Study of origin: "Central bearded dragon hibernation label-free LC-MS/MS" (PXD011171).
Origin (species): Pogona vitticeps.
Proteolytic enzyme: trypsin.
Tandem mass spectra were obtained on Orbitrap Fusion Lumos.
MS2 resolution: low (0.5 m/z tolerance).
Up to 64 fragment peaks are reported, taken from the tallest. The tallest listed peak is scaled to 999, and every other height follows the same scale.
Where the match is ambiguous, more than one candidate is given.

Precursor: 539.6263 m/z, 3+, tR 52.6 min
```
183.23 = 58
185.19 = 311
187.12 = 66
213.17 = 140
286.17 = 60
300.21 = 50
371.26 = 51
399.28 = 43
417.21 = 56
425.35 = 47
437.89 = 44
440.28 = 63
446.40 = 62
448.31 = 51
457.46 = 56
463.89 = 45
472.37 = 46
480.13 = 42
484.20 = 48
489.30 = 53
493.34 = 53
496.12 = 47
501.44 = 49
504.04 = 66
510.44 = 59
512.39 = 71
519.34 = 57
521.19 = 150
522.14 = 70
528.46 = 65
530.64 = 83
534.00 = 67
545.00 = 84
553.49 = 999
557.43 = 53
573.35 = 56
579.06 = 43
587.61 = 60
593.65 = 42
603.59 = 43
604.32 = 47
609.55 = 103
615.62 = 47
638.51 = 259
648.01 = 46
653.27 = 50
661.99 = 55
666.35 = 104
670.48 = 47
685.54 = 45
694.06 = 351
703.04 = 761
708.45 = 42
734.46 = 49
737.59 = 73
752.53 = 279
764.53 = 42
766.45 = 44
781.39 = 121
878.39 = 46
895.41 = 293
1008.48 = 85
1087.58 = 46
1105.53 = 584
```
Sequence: IVEGLPINDFSREK (99%)
Molecular formula: C72H117N19O23 | Explained intensity: 67% | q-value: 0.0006 | Source protein: Malate dehydrogenase (MDH1, A0A6J0UFW8) | Position in protein: 299-312 | Observed mass: 1615.857 Da | Stretches of unproven order: S11-K14
Interpreted peaks: 185.19 a2, 213.17 b2, 371.26 a4, 399.28 b4, 448.31 y7²⁺, 512.39 b5, 519.34 y4, 545.00 y9-NH3²⁺, 553.49 y9²⁺, 609.55 b6 or y10²⁺, 638.51 y11²⁺, 666.35 y5, 694.06 y12-H2O²⁺, 703.04 y12²⁺, 752.53 y13²⁺, 781.39 y6, 878.39 y7-NH3, 895.41 y7, 1008.48 y8, 1087.58 y9-H2O, 1105.53 y9